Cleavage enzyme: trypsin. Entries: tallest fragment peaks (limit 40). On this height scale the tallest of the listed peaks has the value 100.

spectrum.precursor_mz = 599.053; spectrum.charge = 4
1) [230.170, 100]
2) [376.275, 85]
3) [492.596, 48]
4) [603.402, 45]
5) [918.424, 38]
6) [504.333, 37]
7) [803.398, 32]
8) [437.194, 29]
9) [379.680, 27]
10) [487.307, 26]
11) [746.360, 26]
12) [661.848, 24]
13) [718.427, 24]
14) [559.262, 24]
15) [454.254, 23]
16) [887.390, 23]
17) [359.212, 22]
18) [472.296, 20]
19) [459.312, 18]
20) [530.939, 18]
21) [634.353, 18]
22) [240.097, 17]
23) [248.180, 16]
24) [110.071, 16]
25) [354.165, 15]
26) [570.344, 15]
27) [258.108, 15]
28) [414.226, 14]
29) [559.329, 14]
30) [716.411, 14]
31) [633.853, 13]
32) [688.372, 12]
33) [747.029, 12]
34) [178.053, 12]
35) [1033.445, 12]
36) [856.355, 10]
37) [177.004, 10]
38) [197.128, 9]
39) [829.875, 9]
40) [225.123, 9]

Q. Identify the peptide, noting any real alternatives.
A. [TMT6plex]-EISEDDDRRSQDDVQK[TMT6plex] (99%)

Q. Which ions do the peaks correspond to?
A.
- 376.275: y1
- 504.333: y2
- 603.402: y3
- 718.427: y4
- 454.254: y9 3+
- 492.596: y10 3+
- 530.939: y11 3+
- 359.212: b1
- 472.296: b2
- 559.329: b3
- 688.372: b4
- 803.398: b5
- 918.424: b6
- 1033.445: b7
- 559.262: b12 3+
- 487.307: y2-NH3
- 829.875: b12-NH3 2+
- 887.390: b13-NH3 2+
- 230.170: cleaved tag

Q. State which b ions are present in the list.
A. b1, b2, b3, b4, b5, b6, b7 and b12.